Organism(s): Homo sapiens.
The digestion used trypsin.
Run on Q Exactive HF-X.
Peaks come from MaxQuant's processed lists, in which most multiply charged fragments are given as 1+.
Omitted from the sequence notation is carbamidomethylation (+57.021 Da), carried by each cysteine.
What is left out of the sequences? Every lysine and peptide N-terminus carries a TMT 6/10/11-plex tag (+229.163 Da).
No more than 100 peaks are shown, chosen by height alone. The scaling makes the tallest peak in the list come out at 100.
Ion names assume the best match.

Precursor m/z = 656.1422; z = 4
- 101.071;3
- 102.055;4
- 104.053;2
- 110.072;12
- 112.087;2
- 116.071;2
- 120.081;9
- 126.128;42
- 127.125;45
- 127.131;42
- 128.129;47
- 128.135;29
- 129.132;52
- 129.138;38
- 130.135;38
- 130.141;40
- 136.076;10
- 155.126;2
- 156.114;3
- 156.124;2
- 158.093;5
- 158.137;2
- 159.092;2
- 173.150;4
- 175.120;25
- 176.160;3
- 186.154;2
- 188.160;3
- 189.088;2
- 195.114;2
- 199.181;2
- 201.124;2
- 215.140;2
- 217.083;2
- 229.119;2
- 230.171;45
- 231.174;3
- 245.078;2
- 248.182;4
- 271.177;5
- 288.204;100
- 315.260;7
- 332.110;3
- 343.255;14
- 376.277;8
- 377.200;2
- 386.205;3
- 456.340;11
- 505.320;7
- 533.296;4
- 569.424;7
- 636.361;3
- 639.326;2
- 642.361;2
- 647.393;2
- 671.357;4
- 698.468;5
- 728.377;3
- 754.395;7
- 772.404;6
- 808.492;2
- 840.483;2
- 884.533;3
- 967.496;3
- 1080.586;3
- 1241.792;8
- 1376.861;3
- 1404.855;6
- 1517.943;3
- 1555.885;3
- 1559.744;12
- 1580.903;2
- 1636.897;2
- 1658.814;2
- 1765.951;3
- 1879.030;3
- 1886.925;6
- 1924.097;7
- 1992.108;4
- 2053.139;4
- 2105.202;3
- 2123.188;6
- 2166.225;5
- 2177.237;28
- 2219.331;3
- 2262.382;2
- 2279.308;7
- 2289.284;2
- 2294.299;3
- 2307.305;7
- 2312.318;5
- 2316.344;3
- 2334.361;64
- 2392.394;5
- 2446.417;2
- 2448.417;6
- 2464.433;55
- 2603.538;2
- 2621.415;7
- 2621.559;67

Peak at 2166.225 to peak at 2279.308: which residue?
Observed difference: 113.083. Matching residue: leucine or isoleucine (L/I). Residue mass: 113.084.

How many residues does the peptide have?
It has 16 residues.

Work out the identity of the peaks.
175.120 (y1), 288.204 (y2), 1924.097 (y12), 2053.139 (y13), 2166.225 (y14), 2279.308 (y15), 343.255 (b1), 456.340 (b2), 569.424 (b3), 698.468 (b4), 884.533 (b6), 1241.792 (b7), 1404.855 (b8), 1517.943 (b9), 2219.331 (b13), 2334.361 (b14), 158.093 (y1-NH3), 271.177 (y2-NH3), 386.205 (y3-NH3), 2316.344 (b14-H2O), 315.260 (a1), 1376.861 (a8), 2621.559 (p), 201.124 (int DL-CO), 217.083 (int ED-CO), 229.119 (int DL), 245.078 (int ED), 101.071 (immonium Q), 102.055 (immonium E), 112.087 (immonium R-NH3), 136.076 (immonium Y), 230.171 (whole tag), 126.128 (tag reporter), 127.125 (tag reporter), 127.131 (tag reporter), 128.129 (tag reporter), 128.135 (tag reporter), 129.132 (tag reporter), 129.138 (tag reporter), 130.135 (tag reporter), 130.141 (tag reporter), 231.174 (whole tag isotope)

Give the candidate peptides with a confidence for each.
LLLEGEKYLQSKEDLR (99%)

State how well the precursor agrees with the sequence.
The m/z calculates to 656.1425, so the error is -0.4 ppm.

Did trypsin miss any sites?
2, namely after K7 and K12.

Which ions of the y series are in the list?
y1, y2, y12, y13, y14 and y15.

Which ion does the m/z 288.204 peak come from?
The identity of the m/z 288.204 peak is y2: the last 2 residues (LR), charge 1+.